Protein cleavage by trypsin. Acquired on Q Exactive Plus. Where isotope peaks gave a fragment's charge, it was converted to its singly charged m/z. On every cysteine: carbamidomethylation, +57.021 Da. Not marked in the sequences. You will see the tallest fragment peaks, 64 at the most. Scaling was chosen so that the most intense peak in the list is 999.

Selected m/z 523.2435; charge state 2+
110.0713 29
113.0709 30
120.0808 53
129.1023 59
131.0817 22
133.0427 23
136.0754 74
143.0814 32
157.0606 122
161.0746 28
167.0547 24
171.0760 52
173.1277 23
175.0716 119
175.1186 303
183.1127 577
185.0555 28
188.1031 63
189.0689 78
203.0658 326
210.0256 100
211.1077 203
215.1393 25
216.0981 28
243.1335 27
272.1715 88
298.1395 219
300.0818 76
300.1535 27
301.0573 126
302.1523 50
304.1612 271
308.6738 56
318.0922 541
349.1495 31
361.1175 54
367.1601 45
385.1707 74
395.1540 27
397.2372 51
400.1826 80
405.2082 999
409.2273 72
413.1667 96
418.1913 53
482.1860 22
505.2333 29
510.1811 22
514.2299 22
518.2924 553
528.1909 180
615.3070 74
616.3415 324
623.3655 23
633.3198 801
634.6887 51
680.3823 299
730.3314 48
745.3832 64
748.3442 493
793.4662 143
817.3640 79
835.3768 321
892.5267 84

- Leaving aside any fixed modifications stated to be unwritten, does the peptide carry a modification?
  Yes, it has cyclisation to pyroglutamate on the N-terminus.

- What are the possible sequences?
  [Gln->pyro-Glu]-QVSDDLTER
Confidence in the match: near certain

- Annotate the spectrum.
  {"175.0716": "internal SD-CO", "175.1186": "y1", "183.1127": "a2", "185.0555": "internal SD-H2O", "203.0658": "internal SD", "211.1077": "b2", "215.1393": "internal LT", "298.1395": "b3", "300.0818": "internal SDD-H2O", "304.1612": "y2", "318.0922": "internal SDD", "385.1707": "a4", "395.1540": "b4-H2O", "405.2082": "y3", "413.1667": "b4", "418.1913": "y7++", "510.1811": "b5-H2O", "518.2924": "y4", "528.1909": "b5", "615.3070": "y5-H2O", "633.3198": "y5", "730.3314": "y6-H2O", "748.3442": "y6", "817.3640": "y7-H2O", "835.3768": "y7"}

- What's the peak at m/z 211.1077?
  For m/z 211.1077, the assignment is b2: the first 2 residues (QV), charge 1+.